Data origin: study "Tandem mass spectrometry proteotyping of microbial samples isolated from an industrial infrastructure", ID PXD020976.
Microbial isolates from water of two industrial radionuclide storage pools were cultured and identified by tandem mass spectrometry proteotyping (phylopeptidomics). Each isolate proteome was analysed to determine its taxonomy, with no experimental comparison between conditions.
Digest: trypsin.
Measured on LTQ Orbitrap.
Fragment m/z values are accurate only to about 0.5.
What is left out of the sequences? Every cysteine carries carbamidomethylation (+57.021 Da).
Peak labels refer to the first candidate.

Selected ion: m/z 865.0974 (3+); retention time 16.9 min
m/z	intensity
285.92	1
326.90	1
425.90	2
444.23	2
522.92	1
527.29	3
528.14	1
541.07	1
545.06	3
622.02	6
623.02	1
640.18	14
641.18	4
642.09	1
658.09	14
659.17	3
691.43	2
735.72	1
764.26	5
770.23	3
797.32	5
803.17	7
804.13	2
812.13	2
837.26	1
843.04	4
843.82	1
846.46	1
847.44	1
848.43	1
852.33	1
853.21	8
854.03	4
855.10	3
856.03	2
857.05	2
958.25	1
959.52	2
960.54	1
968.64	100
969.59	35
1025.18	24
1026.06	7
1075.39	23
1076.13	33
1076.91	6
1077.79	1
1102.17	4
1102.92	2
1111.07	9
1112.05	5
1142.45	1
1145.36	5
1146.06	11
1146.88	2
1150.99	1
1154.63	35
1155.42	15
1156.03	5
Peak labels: y(20)++ at 968.64; y(21)++ +L at 1025.18; y(22)++ +T at 1075.39; y(23)++ +A at 1111.07; y(24)++ +S at 1154.63; y(24)+++ at 770.23; b(5) at 444.23; b(6) +T at 545.06; y(23)-H2O++ at 1102.17; b(6)-H2O at 527.29; y(24)-NH3++ or y(24)-H2O++ at 1146.06
Sequence: DAVSATLPEQTVTGTNGFKADAASGGK (probable, 90%)
PTMs: none
Molecular formula: C109H177N31O42
Theoretical neutral mass: 2592.2667 Da
Mass error: +1.4 ppm
Share of listed intensity explained: 49%
Cleavages seen: 5 of 26
Residues whose order the peaks leave open: D1-V3, P8-K27